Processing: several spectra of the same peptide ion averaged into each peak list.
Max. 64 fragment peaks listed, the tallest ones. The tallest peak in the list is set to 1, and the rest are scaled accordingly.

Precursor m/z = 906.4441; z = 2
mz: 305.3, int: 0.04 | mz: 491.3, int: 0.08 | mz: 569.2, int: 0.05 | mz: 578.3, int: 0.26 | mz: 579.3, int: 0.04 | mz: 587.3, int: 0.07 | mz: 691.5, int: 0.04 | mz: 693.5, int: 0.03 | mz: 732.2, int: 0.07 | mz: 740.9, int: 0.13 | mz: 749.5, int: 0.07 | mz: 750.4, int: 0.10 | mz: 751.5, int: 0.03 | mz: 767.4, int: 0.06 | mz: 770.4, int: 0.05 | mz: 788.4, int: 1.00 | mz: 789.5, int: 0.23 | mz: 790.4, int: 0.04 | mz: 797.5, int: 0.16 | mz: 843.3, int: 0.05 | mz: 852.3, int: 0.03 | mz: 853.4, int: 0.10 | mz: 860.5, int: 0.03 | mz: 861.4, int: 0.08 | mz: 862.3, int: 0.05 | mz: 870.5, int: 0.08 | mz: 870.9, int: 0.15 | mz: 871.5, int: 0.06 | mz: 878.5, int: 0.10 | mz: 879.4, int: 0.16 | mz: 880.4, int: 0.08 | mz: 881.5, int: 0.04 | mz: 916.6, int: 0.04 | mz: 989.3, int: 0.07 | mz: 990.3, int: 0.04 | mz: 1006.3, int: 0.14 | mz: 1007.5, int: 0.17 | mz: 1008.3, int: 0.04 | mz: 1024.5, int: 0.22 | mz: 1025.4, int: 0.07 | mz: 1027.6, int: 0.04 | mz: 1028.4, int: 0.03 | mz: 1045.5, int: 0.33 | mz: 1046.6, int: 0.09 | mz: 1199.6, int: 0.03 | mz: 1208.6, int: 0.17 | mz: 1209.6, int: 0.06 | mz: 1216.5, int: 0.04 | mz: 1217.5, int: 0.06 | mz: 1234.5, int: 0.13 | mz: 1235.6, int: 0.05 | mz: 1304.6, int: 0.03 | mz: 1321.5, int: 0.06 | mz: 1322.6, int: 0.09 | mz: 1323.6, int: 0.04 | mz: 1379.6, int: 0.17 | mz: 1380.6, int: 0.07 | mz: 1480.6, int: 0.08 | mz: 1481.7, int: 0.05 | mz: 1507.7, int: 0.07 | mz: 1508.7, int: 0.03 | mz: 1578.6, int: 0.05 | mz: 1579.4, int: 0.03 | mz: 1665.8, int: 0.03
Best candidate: AFLTGNYEQPISGEASK (confident)
Modifications: none; Monoisotopic mass: 1810.8737 Da; Protein's organism: Schizosaccharomyces pombe; Stretches of unproven order: P10-I11, G13-E14
Labelled peaks:
m/z 305.3: y3
m/z 491.3: y5
m/z 578.3: y6
m/z 579.3: y6 isotope
m/z 587.3: b6-NH3
m/z 740.9: y14 2+
m/z 750.4: b7-NH3
m/z 751.5: b7-NH3 isotope
m/z 767.4: b7
m/z 770.4: y8-H2O
m/z 788.4: y8
m/z 789.5: y8 isotope
m/z 797.5: y15 2+
m/z 870.9: y16 2+
m/z 878.5: b8-H2O
m/z 879.4: b8-NH3
m/z 880.4: b8-NH3 isotope
m/z 916.6: y9
m/z 1006.3: b9-H2O
m/z 1007.5: b9-NH3
m/z 1024.5: b9
m/z 1025.4: b9 isotope
m/z 1027.6: y10-H2O
m/z 1045.5: y10
m/z 1046.6: y10 isotope
m/z 1208.6: y11
m/z 1209.6: y11 isotope
m/z 1216.5: b11-H2O
m/z 1217.5: b11-NH3
m/z 1234.5: b11
m/z 1235.6: b11 isotope
m/z 1321.5: b12
m/z 1322.6: y12
m/z 1323.6: y12 isotope
m/z 1379.6: y13
m/z 1380.6: y13 isotope
m/z 1480.6: y14
m/z 1481.7: y14 isotope
m/z 1507.7: b14
m/z 1508.7: b14 isotope
m/z 1578.6: b15
m/z 1579.4: b15 isotope
m/z 1665.8: b16

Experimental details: Organism of origin: Schizosaccharomyces pombe. MS2 fragmentation method: CID. Fragment m/z values are accurate only to about 0.5.